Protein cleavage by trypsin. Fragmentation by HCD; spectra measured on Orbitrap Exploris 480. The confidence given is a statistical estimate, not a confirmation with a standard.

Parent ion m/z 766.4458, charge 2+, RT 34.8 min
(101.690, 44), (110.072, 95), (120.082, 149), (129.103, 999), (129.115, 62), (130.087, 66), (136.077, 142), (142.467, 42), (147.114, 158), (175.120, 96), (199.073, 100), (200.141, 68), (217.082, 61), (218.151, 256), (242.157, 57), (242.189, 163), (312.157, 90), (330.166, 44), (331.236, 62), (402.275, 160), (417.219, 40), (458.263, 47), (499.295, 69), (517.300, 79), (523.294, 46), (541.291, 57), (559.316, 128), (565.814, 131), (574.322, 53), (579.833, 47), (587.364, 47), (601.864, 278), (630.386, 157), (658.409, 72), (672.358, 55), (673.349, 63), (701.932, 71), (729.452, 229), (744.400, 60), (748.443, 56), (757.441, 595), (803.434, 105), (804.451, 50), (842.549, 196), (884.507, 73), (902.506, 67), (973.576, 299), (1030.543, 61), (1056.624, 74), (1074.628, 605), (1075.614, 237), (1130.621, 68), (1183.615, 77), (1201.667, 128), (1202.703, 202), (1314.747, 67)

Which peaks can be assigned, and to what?
y1 147.114; y2 218.151; y3 331.236; y4 402.275; y5 517.300; y6 630.386; y7 729.452; y8 842.549; y9 973.576; y10 1074.628; y11 1202.703; y11^2 601.864; y12^2 658.409; y13^2 701.932; b2 217.082; b3 330.166; b4 458.263; b5 559.316; b7 803.434; b8 902.506; b10 1130.621; b10^2 565.814; b11 1201.667; b12 1314.747; y1-H2O 129.103; y1-NH3 130.087; y2-H2O 200.141; y5-H2O 499.295; y10-H2O 1056.624; b2-H2O 199.073; b3-H2O 312.157; b5-H2O 541.291; b8-H2O 884.507; parent-H2O^2 757.441; internal LK 242.189

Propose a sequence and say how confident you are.
ESLKTMLVLDAIAK [99%]

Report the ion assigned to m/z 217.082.
m/z: 217.082 | Ion: b2 | Description: the first 2 residues (ES), charge 1+

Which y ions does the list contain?
y1, y2, y3, y4, y5, y6, y7, y8, y9, y10, y11, y12 and y13.